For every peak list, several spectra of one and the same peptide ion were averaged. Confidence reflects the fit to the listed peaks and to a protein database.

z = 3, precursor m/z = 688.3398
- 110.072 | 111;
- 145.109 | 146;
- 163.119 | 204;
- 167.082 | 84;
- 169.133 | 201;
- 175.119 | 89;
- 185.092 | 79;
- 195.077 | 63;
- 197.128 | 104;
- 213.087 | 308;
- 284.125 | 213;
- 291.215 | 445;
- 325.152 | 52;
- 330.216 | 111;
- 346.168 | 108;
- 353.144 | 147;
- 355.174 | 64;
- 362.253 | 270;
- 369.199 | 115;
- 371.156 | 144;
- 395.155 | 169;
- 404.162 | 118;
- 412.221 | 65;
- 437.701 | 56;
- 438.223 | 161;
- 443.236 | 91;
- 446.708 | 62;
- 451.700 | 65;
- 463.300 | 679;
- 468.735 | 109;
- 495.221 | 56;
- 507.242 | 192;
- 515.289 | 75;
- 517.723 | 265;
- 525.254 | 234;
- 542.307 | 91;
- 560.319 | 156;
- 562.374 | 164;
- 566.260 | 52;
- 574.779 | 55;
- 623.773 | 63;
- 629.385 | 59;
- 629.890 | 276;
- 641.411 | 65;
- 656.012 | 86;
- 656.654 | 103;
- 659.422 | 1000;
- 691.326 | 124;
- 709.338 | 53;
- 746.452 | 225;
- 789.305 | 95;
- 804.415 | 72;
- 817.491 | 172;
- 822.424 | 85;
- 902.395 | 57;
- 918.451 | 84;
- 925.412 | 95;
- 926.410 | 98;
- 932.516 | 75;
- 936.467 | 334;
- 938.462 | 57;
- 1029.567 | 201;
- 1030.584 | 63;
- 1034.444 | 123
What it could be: {"[iTRAQ4plex]-SHSS[Phospho]PSLNPDASPVTAK[iTRAQ4plex]": "50%", "[iTRAQ4plex]-SHS[Phospho]SPSLNPDASPVTAK[iTRAQ4plex]": "45%"}
These differ only in where the modification sits.
Source protein: PH and SEC7 domain-containing protein 3 (Psd3, Q2PFD7); Protein positions: 998-1014; Taxon: Mus musculus
Peak assignments for the leading candidate: 110.07 (imm(H)), 145.11 (cleaved tag), 167.08 (internal PS-H2O), 169.13 (internal PV-CO), 185.09 (internal PS), 197.13 (internal PV), 213.09 (internal PD), 284.13 (internal PDA), 291.22 (y1), 330.22 (y5 2+), 355.17 (b6-H3PO4 2+), 362.25 (y2), 369.20 (b2), 371.16 (internal PDAS), 395.16 (b6-H2O 2+), 404.16 (b6 2+), 412.22 (internal PSLN), 438.22 (b3-H2O), 451.70 (b7-H2O 2+), 463.30 (y3), 468.74 (b8-H3PO4 2+), 515.29 (y9 2+), 517.72 (b8 2+), 525.25 (b4-H3PO4), 562.37 (y4), 566.26 (b9 2+), 574.78 (b10-H3PO4 2+), 623.77 (b10 2+), 641.41 (y5-H2O), 659.42 (y5), 709.34 (b6-H3PO4), 746.45 (y6), 789.31 (b6-H2O), 817.49 (y7), 822.42 (b7-H3PO4), 902.40 (b7-H2O), 932.52 (y8), 936.47 (b8-H3PO4), 1029.57 (y9), 1030.58 (y9 iso1), 1034.44 (b8)

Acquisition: The specimen is from Mus musculus. The spectra were recorded with HCD fragmentation.